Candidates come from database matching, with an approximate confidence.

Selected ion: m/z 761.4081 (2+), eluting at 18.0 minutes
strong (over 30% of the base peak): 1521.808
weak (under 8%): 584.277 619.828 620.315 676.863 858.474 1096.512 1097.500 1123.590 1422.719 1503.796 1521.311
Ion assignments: 858.474 is y7; 1123.590 is y9; 1422.719 is y12; 1521.808 is p
Candidate peptides:
1. VAIDHQEDVQVLR (strong)
Modifications: none | Molecular formula: C65H108N20O22 | Bond coverage: 3 of 12 | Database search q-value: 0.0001 | Precursor neutral mass: 1520.802 Da

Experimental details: This sample is of Phytophthora nicotianae origin. The study asks which membrane proteins of Phytophthora parasitica zoospores could mediate environmental sensing, and whether they are polarized between flagella and cell body. Flagella and cell bodies were separated by vortexing, enriched for membrane proteins, gel-fractionated into bands and analysed by label-free LC-MS/MS in four biological replicates per fraction. Sample details: material: zoospore flagella membrane fraction; time: zoospore stage; medium: V8 liquid medium, then 2% water agar for 7 days, zoospores released in water; extract: membrane-enriched (Mem-PER), SDS-PAGE gel band in-gel tryptic digest. The digestion used trypsin. The mass spectrometer was timsTOF Pro.